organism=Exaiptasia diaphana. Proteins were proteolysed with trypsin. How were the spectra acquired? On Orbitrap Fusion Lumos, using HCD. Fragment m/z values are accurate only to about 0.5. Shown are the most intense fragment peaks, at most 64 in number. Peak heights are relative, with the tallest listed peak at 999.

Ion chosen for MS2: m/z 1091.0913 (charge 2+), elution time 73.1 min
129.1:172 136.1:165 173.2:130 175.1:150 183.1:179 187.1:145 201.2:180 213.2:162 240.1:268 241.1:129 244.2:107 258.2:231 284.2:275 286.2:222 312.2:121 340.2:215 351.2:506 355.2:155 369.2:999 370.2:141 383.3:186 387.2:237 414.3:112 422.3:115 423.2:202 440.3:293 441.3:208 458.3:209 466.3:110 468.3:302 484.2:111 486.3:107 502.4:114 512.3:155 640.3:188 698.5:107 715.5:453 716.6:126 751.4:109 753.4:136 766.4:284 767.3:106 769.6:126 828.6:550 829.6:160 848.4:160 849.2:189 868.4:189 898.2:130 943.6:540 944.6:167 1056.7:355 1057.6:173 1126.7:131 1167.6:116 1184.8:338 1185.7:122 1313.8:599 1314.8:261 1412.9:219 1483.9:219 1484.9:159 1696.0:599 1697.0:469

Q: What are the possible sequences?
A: EGVTVPDAVEQIDIGGVTLLR 99%

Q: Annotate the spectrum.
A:
y1+ 175.1
b2+ 187.1
a3+ 258.2
b3+ 286.2
b4-H2O+ 369.2
b4-H2O+ 13C 370.2
y3-H2O+ 383.3
b4+ 387.2
a5+ 458.3
b5-H2O+ 468.3
b5+ 486.3
y4+ 502.4
y7-NH3+ or b7+ 698.5
y7+ 715.5
y7+ 13C 716.6
b8-H2O+ 751.4
b8+ 769.6
y8+ 828.6
y8+ 13C 829.6
b9+ 868.4
y17++ 898.2
y9+ 943.6
y9+ 13C 944.6
y10+ 1056.7
y10+ 13C 1057.6
y11+ 1184.8
y11+ 13C 1185.7
y12+ 1313.8
y12+ 13C 1314.8
y13+ 1412.9
y14+ 1483.9
y14+ 13C 1484.9
y16+ 1696.0
y16+ 13C 1697.0

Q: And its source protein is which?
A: Bifunctional purine biosynthesis protein ATIC (A0A913XYF0), residues 116 to 136.

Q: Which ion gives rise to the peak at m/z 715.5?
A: What appears at m/z 715.5 is y7+, namely the last 7 residues (GGVTLLR), charge 1+.

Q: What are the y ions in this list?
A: y1, y4, y7, y8, y9, y10, y11, y12, y13, y14, y16 and y17.

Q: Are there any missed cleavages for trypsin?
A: No site was missed.